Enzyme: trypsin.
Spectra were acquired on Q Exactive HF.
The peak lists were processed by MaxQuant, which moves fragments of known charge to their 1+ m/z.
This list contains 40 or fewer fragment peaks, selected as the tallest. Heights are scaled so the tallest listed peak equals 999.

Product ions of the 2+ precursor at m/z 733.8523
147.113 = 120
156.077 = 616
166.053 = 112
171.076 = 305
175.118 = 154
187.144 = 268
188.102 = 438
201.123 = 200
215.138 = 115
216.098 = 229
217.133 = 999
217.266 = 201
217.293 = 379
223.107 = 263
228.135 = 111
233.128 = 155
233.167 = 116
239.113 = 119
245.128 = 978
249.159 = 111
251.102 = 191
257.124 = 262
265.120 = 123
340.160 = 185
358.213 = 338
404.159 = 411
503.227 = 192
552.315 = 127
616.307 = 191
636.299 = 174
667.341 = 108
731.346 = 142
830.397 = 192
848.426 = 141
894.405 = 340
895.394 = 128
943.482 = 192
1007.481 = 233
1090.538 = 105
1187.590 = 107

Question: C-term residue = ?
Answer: H, that is, histidine.

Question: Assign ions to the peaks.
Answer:
m/z 156.077: y1 +H
m/z 257.124: y2 +T
m/z 404.159: y3 +M[Oxidation]
m/z 503.227: y4 +V
m/z 616.307: y5 +L
m/z 894.405: y7 +YD
m/z 1007.481: y8 +L
m/z 216.098: b2 +NT
m/z 239.113: y2-H2O
m/z 340.160: y3-CH4SO
m/z 552.315: y5-CH4SO
m/z 667.341: y6-CH4SO
m/z 943.482: y8-CH4SO
m/z 188.102: a2
m/z 358.213: int PFL
m/z 636.299: int PFLYD

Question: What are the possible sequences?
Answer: NTPFLYDLVM[Oxidation]TH
Match probability: 0.99

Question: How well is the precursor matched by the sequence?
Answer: The calculated value is m/z 733.8529, and the resulting error is -0.8 ppm.

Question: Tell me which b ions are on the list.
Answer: b2.

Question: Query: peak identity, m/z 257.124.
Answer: m/z 257.124: y2, the last 2 residues (TH), charge 1+.